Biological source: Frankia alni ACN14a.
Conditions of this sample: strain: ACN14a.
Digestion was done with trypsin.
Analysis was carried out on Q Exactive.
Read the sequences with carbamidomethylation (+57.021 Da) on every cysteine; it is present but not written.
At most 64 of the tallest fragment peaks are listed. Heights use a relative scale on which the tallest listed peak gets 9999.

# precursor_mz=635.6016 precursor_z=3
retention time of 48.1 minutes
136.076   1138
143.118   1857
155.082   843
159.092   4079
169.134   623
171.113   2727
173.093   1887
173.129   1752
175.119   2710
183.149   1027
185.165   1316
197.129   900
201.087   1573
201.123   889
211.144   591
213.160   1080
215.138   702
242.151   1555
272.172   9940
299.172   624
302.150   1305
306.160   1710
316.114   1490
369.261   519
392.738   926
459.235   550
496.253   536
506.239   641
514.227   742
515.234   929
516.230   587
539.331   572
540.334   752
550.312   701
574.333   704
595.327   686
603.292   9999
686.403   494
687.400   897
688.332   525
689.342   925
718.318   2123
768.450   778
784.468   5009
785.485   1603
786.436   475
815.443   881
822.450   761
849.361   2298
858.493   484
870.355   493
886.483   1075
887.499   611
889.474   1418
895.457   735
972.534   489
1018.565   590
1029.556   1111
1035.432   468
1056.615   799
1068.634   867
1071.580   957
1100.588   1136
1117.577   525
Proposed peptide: AEDAGPTNNWMDPAEMR [confident]
Intensity explained: 34%; Bond coverage: 9 of 16; Protein: Phosphoenolpyruvate carboxykinase [GTP] (pckG, Q0RCJ7); Position in protein: 94-110
Fragment matches: 159.092 (W immonium); 173.093 (a2); 175.119 (y1); 201.087 (b2); 302.150 (y5++); 306.160 (y2); 316.114 (b3); 506.239 (y4); 603.292 (y5); 718.318 (y6); 849.361 (y7); 870.355 (b9); 1035.432 (y8)